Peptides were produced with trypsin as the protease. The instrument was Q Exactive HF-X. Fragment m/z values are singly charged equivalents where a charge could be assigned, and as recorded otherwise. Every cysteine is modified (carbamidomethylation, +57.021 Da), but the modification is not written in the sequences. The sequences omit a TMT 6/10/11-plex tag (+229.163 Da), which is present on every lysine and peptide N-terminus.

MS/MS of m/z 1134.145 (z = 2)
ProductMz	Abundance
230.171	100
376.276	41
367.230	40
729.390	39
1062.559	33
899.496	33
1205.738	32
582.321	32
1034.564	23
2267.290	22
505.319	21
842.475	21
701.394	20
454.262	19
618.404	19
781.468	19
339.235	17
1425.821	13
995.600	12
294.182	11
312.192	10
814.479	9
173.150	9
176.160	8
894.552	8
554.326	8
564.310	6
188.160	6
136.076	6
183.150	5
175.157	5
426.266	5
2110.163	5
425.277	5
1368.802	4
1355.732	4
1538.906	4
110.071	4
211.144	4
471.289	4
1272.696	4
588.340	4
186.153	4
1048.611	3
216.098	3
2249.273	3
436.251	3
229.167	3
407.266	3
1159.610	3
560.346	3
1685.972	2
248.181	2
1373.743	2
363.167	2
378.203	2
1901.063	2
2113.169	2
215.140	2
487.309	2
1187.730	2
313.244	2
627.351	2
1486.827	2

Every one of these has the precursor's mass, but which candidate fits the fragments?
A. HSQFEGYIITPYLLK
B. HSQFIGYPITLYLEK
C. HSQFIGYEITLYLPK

B, peptide HSQFIGYPITLYLEK. For the b and y ions, the match counts are 8 for A, 23 for B and 14 for C.

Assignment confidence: 0.85
Lower-ranked matches: HSQFLGYPITLYLEK 0.10
Peak assignments (first sequence):
376.276,y1 +K
505.319,y2 +E
618.404,y3 +L
781.468,y4 +Y
894.552,y5 +L
995.600,y6 +T
1205.738,y8 +PI
1368.802,y9 +Y
1425.821,y10 +G
1538.906,y11 +I
1685.972,y12 +F
1901.063,y14 +SQ
367.230,b1 +H
454.262,b2 +S
582.321,b3 +Q
729.390,b4 +F
842.475,b5 +I
899.496,b6 +G
1062.559,b7 +Y
1159.610,b8 +P
1272.696,b9 +I
1373.743,b10 +T
1486.827,b11 +L
487.309,y2-18
1187.730,y8-18
436.251,b2-18
564.310,b3-18
1355.732,b10-18
339.235,a1
426.266,a2
554.326,a3
701.394,a4
814.479,a5
1034.564,a7
2267.290,parent
183.150,int PI-28
211.144,int PI
215.140,int IT
216.098,int SQ
294.182,int PIT-18
312.192,int PIT
363.167,int SQF
378.203,int TLY
425.277,int PITL
588.340,int PITLY
110.071,Imm-H
136.076,Imm-Y
230.171,intact tag